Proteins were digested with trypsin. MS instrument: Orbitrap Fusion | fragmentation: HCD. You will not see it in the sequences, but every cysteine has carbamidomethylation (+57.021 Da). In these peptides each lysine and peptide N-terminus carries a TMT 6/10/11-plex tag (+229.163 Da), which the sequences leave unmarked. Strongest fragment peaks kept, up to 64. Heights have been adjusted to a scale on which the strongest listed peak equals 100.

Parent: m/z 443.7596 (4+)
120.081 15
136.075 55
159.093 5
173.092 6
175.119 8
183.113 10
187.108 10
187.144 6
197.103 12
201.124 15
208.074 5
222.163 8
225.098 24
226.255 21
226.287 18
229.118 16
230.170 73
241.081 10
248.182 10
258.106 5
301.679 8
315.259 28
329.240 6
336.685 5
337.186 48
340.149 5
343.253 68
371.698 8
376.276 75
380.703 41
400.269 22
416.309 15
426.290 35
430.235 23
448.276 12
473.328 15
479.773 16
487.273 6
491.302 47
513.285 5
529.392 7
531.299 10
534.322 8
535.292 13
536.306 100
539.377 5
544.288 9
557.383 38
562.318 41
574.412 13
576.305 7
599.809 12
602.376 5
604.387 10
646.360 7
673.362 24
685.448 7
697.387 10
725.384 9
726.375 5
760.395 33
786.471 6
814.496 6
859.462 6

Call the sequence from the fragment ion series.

At charge 4+, a precursor m/z of 443.7596 gives a neutral mass of 1771.009 Da.

Reading from the C-terminal end, the y series starts at water plus a proton (19.018):
y1 376.276: +357.258 = K(+229.16)
y2 536.306: +160.030 = C(+57.02)
y3 673.362: +137.056 = H
y4 760.395: +87.033 = S
y5 859.462: +99.067 = V
The gap from the last y ion to the whole peptide (MH+) is 912.55, which corresponds to a gap, left open

b ladder, read from the N-terminal end, beginning with a proton (1.007):
b1 343.253: +342.246 = L/I with the terminal +229.16
b3 557.383: +214.130 = maybe L/I + T; order not shown
b4 685.448: +128.065 = Q
b5 814.496: +129.048 = E

Across the two ladders, b 814.496 to the complement of y 859.462: 99.07 = V

Result: L[gap 214.130]QEVVSHCK, incomplete where a mass is shown. Read L as L or I.

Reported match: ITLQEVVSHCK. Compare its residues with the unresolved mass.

214.130: TL, 214.132 by calculation
Whole peptide: calculated 1771.007 Da, measured 1771.009.

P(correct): 99%
Annotated peaks: 376.276 = y1 | 536.306 = y2 | 673.362 = y3 | 337.186 = y3 2+ | 760.395 = y4 | 380.703 = y4 2+ | 859.462 = y5 | 430.235 = y5 2+ | 479.773 = y6 2+ | 544.288 = y7 2+ | 343.253 = b1 | 557.383 = b3 | 685.448 = b4 | 814.496 = b5 | 371.698 = y4-H2O 2+ | 535.292 = y7-H2O 2+ | 599.809 = y8-NH3 2+ | 426.290 = b2-H2O | 539.377 = b3-H2O | 315.259 = a1 | 416.309 = a2 | 529.392 = a3 | 187.108 = internal-VS | 197.103 = internal-SH-CO | 201.124 = internal-EV-CO | 225.098 = internal-SH | 229.118 = internal-EV | 258.106 = internal-QE | 230.170 = whole tag